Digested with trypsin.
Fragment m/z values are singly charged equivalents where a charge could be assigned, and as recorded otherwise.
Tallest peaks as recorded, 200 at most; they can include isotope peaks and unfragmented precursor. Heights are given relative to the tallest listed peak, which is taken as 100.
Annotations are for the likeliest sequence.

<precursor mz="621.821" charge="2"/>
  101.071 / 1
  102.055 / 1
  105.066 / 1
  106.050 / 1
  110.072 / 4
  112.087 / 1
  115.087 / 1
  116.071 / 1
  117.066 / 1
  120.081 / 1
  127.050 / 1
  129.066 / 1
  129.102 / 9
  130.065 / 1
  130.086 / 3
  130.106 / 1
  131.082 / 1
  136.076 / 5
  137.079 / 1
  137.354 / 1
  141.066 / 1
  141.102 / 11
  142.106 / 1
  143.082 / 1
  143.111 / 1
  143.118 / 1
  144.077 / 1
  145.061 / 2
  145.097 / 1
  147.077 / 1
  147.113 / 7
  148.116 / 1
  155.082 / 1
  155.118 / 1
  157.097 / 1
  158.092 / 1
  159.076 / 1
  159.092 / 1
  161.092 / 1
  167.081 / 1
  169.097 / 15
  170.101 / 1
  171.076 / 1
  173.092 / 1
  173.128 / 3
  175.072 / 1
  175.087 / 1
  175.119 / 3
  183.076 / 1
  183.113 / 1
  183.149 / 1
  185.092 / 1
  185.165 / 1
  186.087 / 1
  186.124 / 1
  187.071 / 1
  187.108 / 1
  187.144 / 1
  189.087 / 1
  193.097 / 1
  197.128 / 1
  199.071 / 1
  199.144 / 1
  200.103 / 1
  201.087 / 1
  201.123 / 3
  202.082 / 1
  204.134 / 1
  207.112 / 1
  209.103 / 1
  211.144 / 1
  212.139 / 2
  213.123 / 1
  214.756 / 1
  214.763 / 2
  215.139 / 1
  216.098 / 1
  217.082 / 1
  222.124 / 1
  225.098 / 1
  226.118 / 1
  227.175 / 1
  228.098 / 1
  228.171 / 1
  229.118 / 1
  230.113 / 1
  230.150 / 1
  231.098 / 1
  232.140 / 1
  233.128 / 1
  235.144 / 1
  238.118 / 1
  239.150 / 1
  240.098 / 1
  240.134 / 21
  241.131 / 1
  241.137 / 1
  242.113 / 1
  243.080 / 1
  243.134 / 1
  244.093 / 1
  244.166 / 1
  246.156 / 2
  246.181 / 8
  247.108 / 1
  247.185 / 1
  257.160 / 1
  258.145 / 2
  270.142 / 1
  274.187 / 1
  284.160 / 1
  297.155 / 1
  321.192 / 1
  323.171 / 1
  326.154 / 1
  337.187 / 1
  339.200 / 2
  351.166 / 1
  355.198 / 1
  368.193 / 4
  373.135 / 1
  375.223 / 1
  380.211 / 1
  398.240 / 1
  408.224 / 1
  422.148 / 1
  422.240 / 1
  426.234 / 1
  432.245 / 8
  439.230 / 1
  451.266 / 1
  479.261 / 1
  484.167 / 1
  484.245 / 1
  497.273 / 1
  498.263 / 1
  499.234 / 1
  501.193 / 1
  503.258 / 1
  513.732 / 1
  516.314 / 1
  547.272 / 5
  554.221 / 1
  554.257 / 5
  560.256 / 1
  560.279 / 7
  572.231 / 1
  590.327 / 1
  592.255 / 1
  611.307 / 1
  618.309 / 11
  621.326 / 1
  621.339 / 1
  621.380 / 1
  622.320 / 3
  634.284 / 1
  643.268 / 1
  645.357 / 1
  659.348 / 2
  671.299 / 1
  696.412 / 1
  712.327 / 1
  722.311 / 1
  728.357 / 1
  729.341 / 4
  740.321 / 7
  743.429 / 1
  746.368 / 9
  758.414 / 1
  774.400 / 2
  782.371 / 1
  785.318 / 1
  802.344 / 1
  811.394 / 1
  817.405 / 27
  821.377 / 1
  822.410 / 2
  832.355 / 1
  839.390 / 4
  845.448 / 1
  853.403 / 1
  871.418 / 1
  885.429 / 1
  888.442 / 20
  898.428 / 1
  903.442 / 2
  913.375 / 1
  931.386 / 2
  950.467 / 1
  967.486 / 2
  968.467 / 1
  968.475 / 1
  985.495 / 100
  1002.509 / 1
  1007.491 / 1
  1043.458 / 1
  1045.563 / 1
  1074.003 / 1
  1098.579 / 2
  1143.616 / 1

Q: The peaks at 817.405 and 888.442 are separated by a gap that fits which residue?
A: The distance between the peaks is 71.037, which fits the residue mass of alanine (A), 71.037.

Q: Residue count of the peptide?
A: Residues: 13.

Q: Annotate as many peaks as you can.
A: {"985.495": "y10", "817.405": "y8", "240.134": "b3-H2O", "888.442": "y9", "169.097": "int. PA", "618.309": "y6", "141.102": "int. PA-CO", "129.102": "y1-H2O", "746.368": "y7", "246.181": "y2", "432.245": "y4", "147.113": "y1", "554.257": "int. PAAQAN[+0.9840]", "547.272": "y5", "368.193": "int. PAAQ", "729.341": "y7-NH3", "201.123": "int. SL", "130.086": "y1-NH3", "173.128": "int. SL-CO", "258.145": "b3", "1098.579": "y11", "145.061": "b2", "967.486": "y10-H2O", "728.357": "y7-H2O", "439.230": "int. PAAQA", "968.467": "y10-NH3", "241.137": "b3-H2O isotope", "115.087": "int. AA-CO", "127.050": "b2-H2O", "479.261": "b6-H2O", "355.198": "b4", "101.071": "Q immonium", "187.071": "int. AN[+0.9840]", "408.224": "b5-H2O", "200.103": "int. AQ", "102.055": "E immonium", "211.144": "int. LP", "183.149": "int. LP-CO", "373.135": "int. AN[+0.9840]GE", "170.101": "int. PA isotope", "337.187": "b4-H2O", "130.106": "y1-H2O isotope", "230.150": "a3", "143.082": "int. AA", "117.066": "a2", "398.240": "a5", "811.394": "b9", "247.185": "y2 isotope", "871.418": "y9-NH3", "229.118": "int. EV", "426.234": "b5", "375.223": "y3", "244.093": "int. AN[+0.9840]G", "228.171": "y2-H2O", "159.076": "int. AN[+0.9840]-CO", "148.116": "y1 isotope", "484.245": "y10-H2O^2+", "497.273": "b6", "183.113": "int. SL-H2O", "142.106": "int. PA-CO isotope"}

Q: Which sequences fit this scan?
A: GSLPAAQAN[+0.9840]GEVK
Reliability: 0.99
Close rivals: -

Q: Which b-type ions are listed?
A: b2, b3, b4, b5, b6 and b9.

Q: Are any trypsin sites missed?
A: No site was missed.